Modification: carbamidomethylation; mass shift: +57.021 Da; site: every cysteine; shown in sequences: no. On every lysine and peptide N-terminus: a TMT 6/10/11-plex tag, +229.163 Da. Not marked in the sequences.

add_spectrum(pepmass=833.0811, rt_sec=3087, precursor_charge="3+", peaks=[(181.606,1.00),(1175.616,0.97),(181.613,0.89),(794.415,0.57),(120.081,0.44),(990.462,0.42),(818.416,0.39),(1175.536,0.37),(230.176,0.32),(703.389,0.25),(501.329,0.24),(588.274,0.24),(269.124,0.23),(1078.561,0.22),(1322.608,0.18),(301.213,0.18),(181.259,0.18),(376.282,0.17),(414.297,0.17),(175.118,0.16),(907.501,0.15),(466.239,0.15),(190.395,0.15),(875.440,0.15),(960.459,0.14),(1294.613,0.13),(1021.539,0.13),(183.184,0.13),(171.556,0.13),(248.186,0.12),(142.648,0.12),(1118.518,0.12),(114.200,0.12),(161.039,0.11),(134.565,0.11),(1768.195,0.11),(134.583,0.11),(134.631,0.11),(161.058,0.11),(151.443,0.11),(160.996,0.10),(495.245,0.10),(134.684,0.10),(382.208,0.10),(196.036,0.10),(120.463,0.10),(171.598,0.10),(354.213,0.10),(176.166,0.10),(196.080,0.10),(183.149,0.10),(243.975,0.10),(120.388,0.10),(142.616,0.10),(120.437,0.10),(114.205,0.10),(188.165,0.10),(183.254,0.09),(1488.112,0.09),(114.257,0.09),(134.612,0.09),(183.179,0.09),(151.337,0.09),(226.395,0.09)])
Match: ALSSDDGDQGFPGNLGATVQYR 99%
Precursor error: +5.2 ppm
Matched intensity: 46%
Cleavages seen: 16 of 21
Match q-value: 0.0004
From protein: Aldose 1-epimerase (galM, P0A9C3)
Location: 128-149
Taxon: Escherichia coli
Neutral mass: 2496.221 Da
Cleavage: one end was not made by the enzyme
Ions assigned: {"1175.616": "y11+", "794.415": "y7+", "120.081": "imm F", "990.462": "b8+", "818.416": "b6+", "1175.536": "b10+", "703.389": "b5+", "501.329": "b3+", "269.124": "internal PGN", "1078.561": "y10+", "1322.608": "b11+", "301.213": "b1+", "414.297": "b2+", "175.118": "y1+", "907.501": "y8+", "466.239": "y3+", "875.440": "b7+", "1294.613": "a11+", "1021.539": "y9+", "1118.518": "b9+", "382.208": "internal PGNL"}

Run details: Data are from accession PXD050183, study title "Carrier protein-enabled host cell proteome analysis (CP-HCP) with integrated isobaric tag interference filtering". Sample from Escherichia coli. The digesting enzyme was trypsin. Instrument: Orbitrap Fusion (fragmentation by HCD).